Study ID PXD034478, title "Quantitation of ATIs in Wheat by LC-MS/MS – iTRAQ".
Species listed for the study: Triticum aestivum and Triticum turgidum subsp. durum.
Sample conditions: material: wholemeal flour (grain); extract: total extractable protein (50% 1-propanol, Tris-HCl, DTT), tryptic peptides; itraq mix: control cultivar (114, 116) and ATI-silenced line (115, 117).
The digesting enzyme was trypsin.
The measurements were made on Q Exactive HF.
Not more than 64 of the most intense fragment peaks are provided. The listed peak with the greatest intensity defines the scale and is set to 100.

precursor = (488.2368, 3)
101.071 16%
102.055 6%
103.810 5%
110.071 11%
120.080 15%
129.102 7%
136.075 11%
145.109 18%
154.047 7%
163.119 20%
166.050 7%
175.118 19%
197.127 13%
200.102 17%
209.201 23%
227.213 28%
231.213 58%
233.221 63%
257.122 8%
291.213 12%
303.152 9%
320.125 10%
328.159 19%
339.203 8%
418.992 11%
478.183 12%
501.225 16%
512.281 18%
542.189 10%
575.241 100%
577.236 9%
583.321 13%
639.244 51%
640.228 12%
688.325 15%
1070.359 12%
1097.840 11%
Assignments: imm(Q) 101.071, y2-NH3^2 154.047, y1 175.118, b2 200.102, y5^2 320.125, b3 328.159, int. QLP 339.203, b5 512.281, y4 542.189, y5-CH4SO 575.241, b6 583.321, y5 639.244, y6-CH4SO 688.325
Proposed peptide: AQQLAAQLPAM[Oxidation]C[Methylthio]R
Estimated confidence: 0.99
Calculated monoisotopic mass: 1461.6891 Da | Bonds covered: 7 of 12 | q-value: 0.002 | Measured neutral mass: 1461.689 Da | Residues whose order the peaks leave open: A1-Q2, L4-A5, Q7-L8, A10-C12